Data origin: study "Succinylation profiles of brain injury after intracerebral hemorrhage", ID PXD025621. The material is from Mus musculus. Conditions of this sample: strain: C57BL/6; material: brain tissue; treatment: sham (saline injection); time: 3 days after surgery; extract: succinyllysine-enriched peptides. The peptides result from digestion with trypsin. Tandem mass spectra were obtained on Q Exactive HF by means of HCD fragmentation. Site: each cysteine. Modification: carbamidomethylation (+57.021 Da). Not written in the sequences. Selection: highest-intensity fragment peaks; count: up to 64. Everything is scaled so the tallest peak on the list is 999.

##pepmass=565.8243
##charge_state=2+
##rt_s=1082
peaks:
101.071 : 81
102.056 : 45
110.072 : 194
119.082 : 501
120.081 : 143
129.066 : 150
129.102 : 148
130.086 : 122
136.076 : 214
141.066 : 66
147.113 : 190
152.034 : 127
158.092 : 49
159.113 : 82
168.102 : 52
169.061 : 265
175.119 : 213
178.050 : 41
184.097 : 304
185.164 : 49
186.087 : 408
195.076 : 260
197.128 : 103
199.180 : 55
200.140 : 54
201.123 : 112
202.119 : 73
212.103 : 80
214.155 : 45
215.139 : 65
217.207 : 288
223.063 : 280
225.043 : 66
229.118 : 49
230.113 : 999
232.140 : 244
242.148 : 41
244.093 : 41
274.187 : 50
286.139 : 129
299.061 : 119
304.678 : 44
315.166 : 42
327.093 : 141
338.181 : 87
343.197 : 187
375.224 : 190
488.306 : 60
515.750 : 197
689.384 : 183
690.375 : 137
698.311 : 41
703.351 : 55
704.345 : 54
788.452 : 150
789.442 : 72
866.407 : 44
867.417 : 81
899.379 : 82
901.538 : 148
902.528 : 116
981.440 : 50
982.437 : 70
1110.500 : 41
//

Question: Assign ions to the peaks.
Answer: 147.113 -> y1 +K | 375.224 -> y2 +K[Succinyl] | 488.306 -> y3 +L | 689.384 -> y5 +SN | 788.452 -> y6 +V | 901.538 -> y7 +L | 230.113 -> b2 +TQ | 343.197 -> b3 +L | 129.102 -> y1-H2O | 130.086 -> y1-NH3 | 212.103 -> b2-H2O | 202.119 -> a2 | 315.166 -> internal-SNL | 101.071 -> imm(Q)

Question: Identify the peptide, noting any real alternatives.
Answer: TQLVSNLK[Succinyl]K 99%